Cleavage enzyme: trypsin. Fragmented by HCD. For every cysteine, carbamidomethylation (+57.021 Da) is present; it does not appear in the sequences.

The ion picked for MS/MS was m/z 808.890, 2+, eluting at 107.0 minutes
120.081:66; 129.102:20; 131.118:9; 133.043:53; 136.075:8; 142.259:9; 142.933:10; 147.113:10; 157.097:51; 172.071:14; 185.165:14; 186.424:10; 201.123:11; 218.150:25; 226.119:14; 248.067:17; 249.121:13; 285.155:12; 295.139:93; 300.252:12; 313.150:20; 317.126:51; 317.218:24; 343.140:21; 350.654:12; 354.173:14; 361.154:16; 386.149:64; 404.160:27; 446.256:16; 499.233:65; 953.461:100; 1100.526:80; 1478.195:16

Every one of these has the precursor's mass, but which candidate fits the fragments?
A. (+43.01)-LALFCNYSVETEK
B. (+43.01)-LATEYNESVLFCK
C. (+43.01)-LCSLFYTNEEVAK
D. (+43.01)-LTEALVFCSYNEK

C

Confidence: 90%
Assignments:
120.08,immonium F
129.10,a1
133.04,immonium C(cam)
136.08,immonium Y
147.11,y1
157.10,b1
201.12,y2-NH3
218.15,y2
317.13,b2
317.22,y3
361.15,int(CSL)
386.15,b3-H2O
404.16,b3
446.26,y4
499.23,b4-H2O
953.46,y8
1100.53,y9